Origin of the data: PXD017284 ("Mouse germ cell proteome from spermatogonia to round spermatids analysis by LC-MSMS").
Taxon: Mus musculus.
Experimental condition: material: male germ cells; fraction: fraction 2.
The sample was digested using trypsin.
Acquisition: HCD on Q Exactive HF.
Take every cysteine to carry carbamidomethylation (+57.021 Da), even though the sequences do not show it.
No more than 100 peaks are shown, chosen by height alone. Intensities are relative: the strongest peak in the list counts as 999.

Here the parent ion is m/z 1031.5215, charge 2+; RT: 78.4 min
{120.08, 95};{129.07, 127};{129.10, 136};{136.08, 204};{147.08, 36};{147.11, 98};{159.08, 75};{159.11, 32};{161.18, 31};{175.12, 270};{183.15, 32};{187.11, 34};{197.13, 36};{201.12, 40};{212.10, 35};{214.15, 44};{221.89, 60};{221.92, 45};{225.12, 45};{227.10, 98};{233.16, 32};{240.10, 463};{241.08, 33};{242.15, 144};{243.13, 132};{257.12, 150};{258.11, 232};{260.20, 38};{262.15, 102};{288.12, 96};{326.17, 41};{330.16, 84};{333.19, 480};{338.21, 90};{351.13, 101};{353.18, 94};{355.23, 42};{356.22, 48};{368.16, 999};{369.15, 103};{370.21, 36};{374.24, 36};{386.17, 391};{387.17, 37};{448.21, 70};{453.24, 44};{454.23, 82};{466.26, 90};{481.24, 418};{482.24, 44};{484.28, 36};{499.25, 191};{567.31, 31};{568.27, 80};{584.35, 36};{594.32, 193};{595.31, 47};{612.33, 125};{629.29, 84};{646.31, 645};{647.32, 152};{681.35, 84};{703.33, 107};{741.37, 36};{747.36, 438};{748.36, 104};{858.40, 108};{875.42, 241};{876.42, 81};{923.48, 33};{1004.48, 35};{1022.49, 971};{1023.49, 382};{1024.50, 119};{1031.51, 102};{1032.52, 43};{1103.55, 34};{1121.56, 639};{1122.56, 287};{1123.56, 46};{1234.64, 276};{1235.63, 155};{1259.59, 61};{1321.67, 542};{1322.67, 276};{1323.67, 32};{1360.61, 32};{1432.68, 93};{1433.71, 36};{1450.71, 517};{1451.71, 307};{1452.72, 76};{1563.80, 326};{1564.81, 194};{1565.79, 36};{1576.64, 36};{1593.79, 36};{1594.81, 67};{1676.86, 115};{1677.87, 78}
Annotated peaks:
b3-H2O: 368.16
y9: 1022.49
y6: 646.31
y10: 1121.56
y12: 1321.67
y13: 1450.71
y3: 333.19
b2-H2O: 240.10
y7: 747.36
b4-H2O: 481.24
b3: 386.17
y9 M+1: 1023.49
y14: 1563.80
y13 M+1: 1451.71
y10 M+1: 1122.56
y11: 1234.64
y12 M+1: 1322.67
y1: 175.12
y8: 875.42
b2: 258.11
y14 M+1: 1564.81
b5-H2O: 594.32
b4: 499.25
y11 M+1: 1235.63
y6 M+1: 647.32
internal QQ: 257.12
internal QL: 242.15
internal LE: 243.13
b5: 612.33
y9 M+2: 1024.50
y8-NH3: 858.40
y7 M+1: 748.36
y2: 262.15
internal TDA: 288.12
F immonium: 120.08
internal LLE-H2O: 338.21
y6-NH3: 629.29
internal LES: 330.16
y8 M+1: 876.42
y13 M+2: 1452.72
internal AS: 159.08
y4: 448.21
internal LLE: 356.22
b5-NH3: 595.31
y10 M+2: 1123.56
internal LE-H2O: 225.12
b4-H2O M+1: 482.24
internal QL-CO: 214.15
internal QLL: 355.23
internal SL: 201.12
b3 M+1: 387.17
internal QLLE: 484.28
b6: 741.37
internal QQL: 370.21
y9-H2O: 1004.48
y10-H2O: 1103.55
b8-H2O: 923.48
b2-NH3: 241.08
y12 M+2: 1323.67
Hits:
1) EQQLLESLVFQTPTDASR (99%)
Mods: none
Formula: C89H144N24O32
Bond coverage: 15 of 17
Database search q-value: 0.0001
Precursor neutral mass: 2061.028 Da